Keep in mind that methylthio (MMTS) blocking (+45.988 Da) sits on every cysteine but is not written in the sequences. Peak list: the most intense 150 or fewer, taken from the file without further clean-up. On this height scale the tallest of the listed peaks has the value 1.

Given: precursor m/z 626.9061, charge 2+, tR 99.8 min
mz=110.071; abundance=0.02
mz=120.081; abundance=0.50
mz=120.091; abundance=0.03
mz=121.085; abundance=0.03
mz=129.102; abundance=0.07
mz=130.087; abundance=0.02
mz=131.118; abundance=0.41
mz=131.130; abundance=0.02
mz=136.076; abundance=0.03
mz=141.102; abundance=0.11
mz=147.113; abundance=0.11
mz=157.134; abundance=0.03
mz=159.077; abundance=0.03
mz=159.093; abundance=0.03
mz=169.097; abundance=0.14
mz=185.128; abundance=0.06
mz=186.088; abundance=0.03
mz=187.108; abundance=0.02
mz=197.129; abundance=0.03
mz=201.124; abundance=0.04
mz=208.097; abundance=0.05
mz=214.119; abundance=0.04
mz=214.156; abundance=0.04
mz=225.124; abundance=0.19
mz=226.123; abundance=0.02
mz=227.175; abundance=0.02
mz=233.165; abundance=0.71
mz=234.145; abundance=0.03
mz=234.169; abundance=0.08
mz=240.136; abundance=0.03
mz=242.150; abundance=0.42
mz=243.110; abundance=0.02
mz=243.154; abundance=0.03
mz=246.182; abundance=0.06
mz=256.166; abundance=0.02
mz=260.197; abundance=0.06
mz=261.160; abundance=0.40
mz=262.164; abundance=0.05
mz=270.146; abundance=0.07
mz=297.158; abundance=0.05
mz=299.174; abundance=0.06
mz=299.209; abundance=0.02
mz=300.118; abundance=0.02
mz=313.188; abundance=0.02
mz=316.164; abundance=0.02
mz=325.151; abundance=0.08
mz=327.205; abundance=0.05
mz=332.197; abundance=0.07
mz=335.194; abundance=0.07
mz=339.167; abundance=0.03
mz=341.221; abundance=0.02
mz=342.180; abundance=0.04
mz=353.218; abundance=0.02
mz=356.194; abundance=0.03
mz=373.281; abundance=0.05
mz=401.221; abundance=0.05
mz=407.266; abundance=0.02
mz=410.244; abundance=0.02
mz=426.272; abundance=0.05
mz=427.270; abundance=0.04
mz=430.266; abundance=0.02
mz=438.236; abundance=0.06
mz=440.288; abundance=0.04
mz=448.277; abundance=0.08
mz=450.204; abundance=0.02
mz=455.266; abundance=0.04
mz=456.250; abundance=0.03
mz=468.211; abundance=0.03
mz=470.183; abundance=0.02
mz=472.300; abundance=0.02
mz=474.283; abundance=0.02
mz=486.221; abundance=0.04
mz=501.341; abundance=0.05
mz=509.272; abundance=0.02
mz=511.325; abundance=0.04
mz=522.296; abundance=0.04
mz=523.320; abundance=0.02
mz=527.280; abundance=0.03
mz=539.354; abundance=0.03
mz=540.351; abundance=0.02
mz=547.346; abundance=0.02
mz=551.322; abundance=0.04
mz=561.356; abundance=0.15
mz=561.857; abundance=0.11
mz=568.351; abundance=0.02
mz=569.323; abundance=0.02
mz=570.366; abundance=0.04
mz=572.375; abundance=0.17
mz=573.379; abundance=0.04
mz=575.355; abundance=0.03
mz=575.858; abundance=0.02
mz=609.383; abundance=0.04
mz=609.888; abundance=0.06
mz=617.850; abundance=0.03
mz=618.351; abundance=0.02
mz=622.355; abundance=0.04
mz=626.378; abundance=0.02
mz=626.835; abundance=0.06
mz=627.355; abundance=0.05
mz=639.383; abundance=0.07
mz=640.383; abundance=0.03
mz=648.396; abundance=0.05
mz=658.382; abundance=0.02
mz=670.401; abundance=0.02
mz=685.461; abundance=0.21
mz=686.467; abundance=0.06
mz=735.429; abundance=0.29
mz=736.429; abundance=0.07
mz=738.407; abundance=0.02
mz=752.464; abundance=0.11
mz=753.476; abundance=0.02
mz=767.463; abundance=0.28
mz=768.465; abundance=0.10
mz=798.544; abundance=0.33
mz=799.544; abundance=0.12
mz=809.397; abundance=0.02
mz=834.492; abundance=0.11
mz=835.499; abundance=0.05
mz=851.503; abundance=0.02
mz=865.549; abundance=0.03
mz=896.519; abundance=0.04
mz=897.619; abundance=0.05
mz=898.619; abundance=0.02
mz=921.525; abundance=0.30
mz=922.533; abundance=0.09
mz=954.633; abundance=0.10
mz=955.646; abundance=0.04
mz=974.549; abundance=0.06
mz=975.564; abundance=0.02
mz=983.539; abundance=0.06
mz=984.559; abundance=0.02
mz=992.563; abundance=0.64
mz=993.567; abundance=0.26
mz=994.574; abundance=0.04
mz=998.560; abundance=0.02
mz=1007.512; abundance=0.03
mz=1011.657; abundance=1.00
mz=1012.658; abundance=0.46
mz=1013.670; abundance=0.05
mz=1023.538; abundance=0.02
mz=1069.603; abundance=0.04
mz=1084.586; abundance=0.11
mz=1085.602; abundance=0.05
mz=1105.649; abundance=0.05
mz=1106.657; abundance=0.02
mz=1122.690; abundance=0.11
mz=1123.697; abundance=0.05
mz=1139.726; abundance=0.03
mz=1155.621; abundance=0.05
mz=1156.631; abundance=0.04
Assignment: LQGGVLLAQILK
Certainty: very strong
Molecular formula: C58H105N15O15
Precursor error: +4.9 ppm
Cleavages seen: 11 of 11
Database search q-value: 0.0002
Source protein: Lysosomal acid phosphatase (Acp2, P20611)
Fragment assignments: 129.102 [y1-H2O] | 130.087 [y1-NH3] | 147.113 [y1] | 214.119 [internal GGV] | 214.156 [a2] | 225.124 [b2-NH3] | 242.150 [b2] | 243.110 [internal QGG] | 243.154 [b2 isotope] | 260.197 [y2] | 299.174 [b3] | 313.188 [internal LAQ] | 327.205 [internal GGVL] | 339.167 [b4-NH3] | 342.180 [internal QGGV] | 356.194 [b4] | 373.281 [y3] | 426.272 [internal LLAQ] | 427.270 [a5] | 438.236 [b5-NH3] | 455.266 [b5] | 501.341 [y4] | 540.351 [a6] | 551.322 [b6-NH3] | 568.351 [b6] | 570.366 [y11 2+] | 572.375 [y5] | 573.379 [y5 isotope] | 685.461 [y6] | 686.467 [y6 isotope] | 735.429 [b8-NH3] | 736.429 [b8-NH3 isotope] | 752.464 [b8] | 798.544 [y7] | 799.544 [y7 isotope] | 897.619 [y8] | 898.619 [y8 isotope] | 954.633 [y9] | 1011.657 [y10] | 1012.658 [y10 isotope] | 1013.670 [y10 2nd isotope] | 1122.690 [y11-NH3] | 1123.697 [y11-NH3 isotope] | 1139.726 [y11]
Apparently also in the isolation window: FLASVSTVLTSK [z=2] - 234.145 [y2] | 261.160 [b2] | 332.197 [b3] | 335.194 [y3] | 448.277 [y4] | 547.346 [y5] | 648.396 [y6] | 834.492 [y8] | 921.525 [y9] | 992.563 [y10] | 1105.649 [y11]

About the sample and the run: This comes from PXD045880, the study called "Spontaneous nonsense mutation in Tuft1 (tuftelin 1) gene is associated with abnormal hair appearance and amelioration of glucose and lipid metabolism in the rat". The analysed material came from Rattus norvegicus. The sample: strain: BXH6 recombinant inbred; material: liver; genotype: wild type. The protein sample was treated with trypsin for digestion. The mass spectrometer used was Orbitrap Exploris 480, with HCD as the fragmentation method.